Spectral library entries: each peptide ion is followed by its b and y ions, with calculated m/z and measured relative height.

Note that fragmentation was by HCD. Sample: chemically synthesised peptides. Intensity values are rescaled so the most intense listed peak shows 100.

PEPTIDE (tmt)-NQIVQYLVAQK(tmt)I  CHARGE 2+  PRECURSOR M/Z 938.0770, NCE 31
344.213 28 b1
472.272 49 b2
489.360 46 y2
585.356 76 b3
617.418 22 y3
684.424 51 b4
688.456 71 y4
766.474 23 y11^2
787.524 38 y5
812.483 47 b5
872.530 100 b11^2
900.608 34 y6
975.546 33 b6
1063.671 28 y7
1088.630 28 b7
1187.699 31 b8
1191.730 35 y8
1290.798 28 y9
1403.882 10 y10
1531.941 34 y11

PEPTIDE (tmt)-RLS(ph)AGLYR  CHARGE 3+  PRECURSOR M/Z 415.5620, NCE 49
175.119 100 y1
193.639 89 b1^2
250.181 4 b2^2
333.681 1 b3^2
338.182 44 y2
386.271 12 b1
397.710 1 b5^2
451.266 10 y3
499.355 2 b2
508.288 27 y4
579.325 8 y5
666.354 5 b3

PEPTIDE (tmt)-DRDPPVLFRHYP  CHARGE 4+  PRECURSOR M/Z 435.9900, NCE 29
116.071 38 y1
251.153 4 b2^2
279.134 7 y2
308.666 100 b3^2
345.197 4 b1
357.193 10 b4^2
405.719 2 b5^2
442.589 15 b9^3
455.253 9 b6^2
466.261 2 y7^2
488.275 36 b10^3
511.795 3 b7^2
514.787 7 y8^2
542.630 24 b11^3
563.314 14 y9^2
585.329 1 b8^2
616.325 5 b3
663.380 11 b9^2
719.362 3 y5
731.909 2 b10^2
832.446 3 y6
931.515 1 y7
1028.568 4 y8

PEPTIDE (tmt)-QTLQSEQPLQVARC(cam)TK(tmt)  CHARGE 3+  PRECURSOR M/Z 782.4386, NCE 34
358.229 85 b1
376.276 30 y1
397.231 4 y4^2
432.750 5 y5^2
459.276 46 b2
477.323 18 y2
482.284 9 y6^2
546.313 5 y7^2
572.361 41 b3
637.354 33 y3
651.382 41 y9^2
700.419 53 b4
715.411 72 y10^2
779.932 21 y11^2
787.451 18 b5
793.455 5 y4
823.448 54 y12^2
854.981 10 b13^2
864.492 8 y5
887.478 40 y13^2
916.494 40 b6
944.020 27 y14^2
963.561 5 y6
985.520 8 b15^2
994.543 100 y15^2
1044.552 50 b7
1091.619 7 y7
1254.689 5 b9
1301.756 15 y9

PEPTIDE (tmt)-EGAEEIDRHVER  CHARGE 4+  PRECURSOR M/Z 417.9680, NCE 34
175.119 29 y1
202.119 1 y3^2
232.802 6 y5^3
270.648 4 y4^2
304.162 10 y2
308.839 6 y7^3
348.699 36 y5^2
359.213 20 b1
403.230 13 y3
406.212 37 y6^2
416.234 100 b2
462.754 63 y7^2
487.271 76 b3
527.275 72 y8^2
540.289 11 y4
565.288 5 b8^2
591.797 28 y9^2
616.314 27 b4
633.817 2 b9^2
655.826 1 y11^2
745.357 8 b5
973.468 2 b7

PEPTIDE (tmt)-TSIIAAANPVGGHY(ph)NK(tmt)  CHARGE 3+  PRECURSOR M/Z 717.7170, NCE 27
331.218 3 b1
376.276 7 y1
435.707 20 y4^2
464.218 21 y5^2
490.319 8 y2
492.729 65 y6^2
531.334 5 b3
590.789 100 y8^2
644.418 13 b4
647.811 21 y9^2
683.329 6 y10^2
709.901 15 b13^2
715.455 13 b5
733.348 16 y3
754.366 4 y12^2
786.492 12 b6
810.908 6 y13^2
831.416 8 b14^2
857.529 17 b7
867.451 3 y14^2
870.407 5 y4
888.438 5 b15^2
910.966 3 y15^2
927.429 7 y5
971.572 43 b8
984.450 32 y6
1083.519 4 y7
1167.693 13 b10
1180.571 9 y8
1224.715 6 b11
1281.736 4 b12

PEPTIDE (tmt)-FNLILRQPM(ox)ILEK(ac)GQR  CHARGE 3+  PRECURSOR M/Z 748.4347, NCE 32
175.119 57 y1
377.239 32 b1
491.282 36 b2
493.821 100 b6^2
530.305 85 y4
557.850 53 b7^2
565.305 29 y9^2
604.366 51 b3
659.347 29 y5
679.894 21 b9^2
717.450 85 b4
772.431 45 y6
792.979 24 b11^2
830.534 42 b5
857.500 69 b12^2
885.515 26 y7
934.033 26 y15^2
942.553 24 b13^2
1035.093 19 b15^2
1129.603 24 y9

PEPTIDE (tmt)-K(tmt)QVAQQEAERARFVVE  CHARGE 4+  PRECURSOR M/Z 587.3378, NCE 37
148.060 72 y1
247.129 39 y2
294.218 44 b1^2
358.247 62 b2^2
407.781 71 b3^2
438.756 48 y7^2
443.300 87 b4^2
507.329 87 b5^2
538.796 82 y9^2
542.982 10 b10^3
566.661 14 b11^3
571.358 61 b6^2
587.428 100 b1
603.317 3 y10^2
618.695 5 b12^3
635.880 48 b7^2
649.367 11 y5
667.347 7 y11^2
671.398 12 b8^2
700.741 4 b14^3
720.404 18 y6
735.919 15 b9^2
766.894 29 y13^2
816.429 18 y14^2
880.458 16 y15^2

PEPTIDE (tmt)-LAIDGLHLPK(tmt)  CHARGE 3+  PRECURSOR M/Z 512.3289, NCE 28
237.168 2 y2^2
293.710 1 y3^2
362.239 9 y4^2
376.276 4 y1
447.292 10 y6^2
473.328 96 y2
475.287 100 b7^2
531.829 32 b8^2
586.413 11 y3
642.402 6 b4
699.424 4 b5
812.508 16 b6

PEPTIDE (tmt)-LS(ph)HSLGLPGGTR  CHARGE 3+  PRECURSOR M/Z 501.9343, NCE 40
175.119 24 y1
244.135 27 y5^2
324.159 10 b3^2
333.188 4 y3
343.254 9 b1
367.675 11 b4^2
390.210 28 y4
452.728 6 b6^2
487.262 100 y5
600.346 6 y6
657.368 37 y7
770.452 13 y8
857.484 5 y9

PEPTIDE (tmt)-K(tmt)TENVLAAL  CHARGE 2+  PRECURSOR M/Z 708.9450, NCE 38
132.102 4 y1
203.139 6 y2
466.284 68 b4^2
515.818 100 b5^2
572.361 98 b6^2
587.428 3 b1
607.879 67 b7^2
643.398 14 b8^2
817.518 2 b3
931.561 7 b4
1030.630 6 b5
1143.714 3 b6
1214.751 1 b7

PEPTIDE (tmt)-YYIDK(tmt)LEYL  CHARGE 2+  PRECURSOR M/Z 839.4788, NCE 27
295.165 2 y2
393.234 22 b1
556.297 11 b2
571.337 14 b5^2
627.879 24 b6^2
669.381 8 b3
692.400 100 b7^2
773.932 72 b8^2
784.408 41 b4
894.550 35 y5
1009.577 7 y6
1285.724 10 y8

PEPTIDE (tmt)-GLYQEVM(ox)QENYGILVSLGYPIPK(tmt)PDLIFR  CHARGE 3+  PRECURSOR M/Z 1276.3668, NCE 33
175.119 18 y1
287.192 6 b1
400.276 17 b2
548.355 64 y4
563.339 23 b3
607.877 100 y8^2
664.419 6 y9^2
691.398 25 b4
712.945 78 y10^2
760.435 30 y6
794.477 18 y11^2
820.440 35 b5
822.987 26 y12^2
879.529 11 y13^2
919.509 73 b6
923.045 24 y14^2
972.580 11 y15^2
1029.122 12 y16^2
1066.544 27 b7
1194.603 16 b8
1214.746 48 y8
1323.645 12 b9
1424.883 90 y10
1437.688 10 b10
1587.946 9 y11
1644.968 20 y12
1845.084 10 y14

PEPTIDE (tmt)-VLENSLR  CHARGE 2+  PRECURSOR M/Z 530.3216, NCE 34
175.119 100 y1
288.203 6 y2
329.239 38 b1
375.235 4 y3
442.323 20 b2
489.278 34 y4
571.365 41 b3
618.321 8 y5
685.408 29 b4
731.405 36 y6
772.440 54 b5
885.524 28 b6